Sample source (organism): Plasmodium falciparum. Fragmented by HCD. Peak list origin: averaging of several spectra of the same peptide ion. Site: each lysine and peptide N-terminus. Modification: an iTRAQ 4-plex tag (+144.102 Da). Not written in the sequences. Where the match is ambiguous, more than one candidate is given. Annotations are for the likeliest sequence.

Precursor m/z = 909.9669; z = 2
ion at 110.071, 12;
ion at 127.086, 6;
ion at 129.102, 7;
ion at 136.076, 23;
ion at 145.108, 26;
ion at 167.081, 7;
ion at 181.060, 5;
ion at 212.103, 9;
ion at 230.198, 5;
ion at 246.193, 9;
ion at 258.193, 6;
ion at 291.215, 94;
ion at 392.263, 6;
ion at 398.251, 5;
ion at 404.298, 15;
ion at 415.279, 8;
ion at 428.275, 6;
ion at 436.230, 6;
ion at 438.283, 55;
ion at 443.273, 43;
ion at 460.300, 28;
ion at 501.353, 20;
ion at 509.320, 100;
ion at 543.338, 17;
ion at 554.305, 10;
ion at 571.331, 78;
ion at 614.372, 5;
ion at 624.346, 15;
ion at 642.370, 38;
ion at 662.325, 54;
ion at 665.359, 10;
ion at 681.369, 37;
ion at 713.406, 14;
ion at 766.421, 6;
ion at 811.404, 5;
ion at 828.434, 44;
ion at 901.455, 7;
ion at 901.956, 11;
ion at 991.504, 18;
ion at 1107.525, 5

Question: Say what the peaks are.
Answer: 291.22: y1 | 438.28: y2 | 509.32: y3 | 624.35: y4 | 681.37: y5 | 258.19: b1 | 443.27: b3 | 571.33: b4 | 642.37: b5 | 713.41: b6 | 828.43: b7 | 991.50: b8 | 554.31: b4-NH3 | 811.40: b7-NH3 | 230.20: a1 | 415.28: a3 | 543.34: a4 | 614.37: a5 | 901.46: precursor-NH3++ | 136.08: imm. Y | 145.11: whole tag | 901.96: precursor-NH3++ 13C

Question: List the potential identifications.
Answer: LANQAADYFGDAFK (prob. 99%)

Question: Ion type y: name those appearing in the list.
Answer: y1, y2, y3, y4 and y5.

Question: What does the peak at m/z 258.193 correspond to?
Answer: The identity of the m/z 258.193 peak is b1: the first residue (L), charge 1+.

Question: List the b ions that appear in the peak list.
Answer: b1, b3, b4, b5, b6, b7 and b8.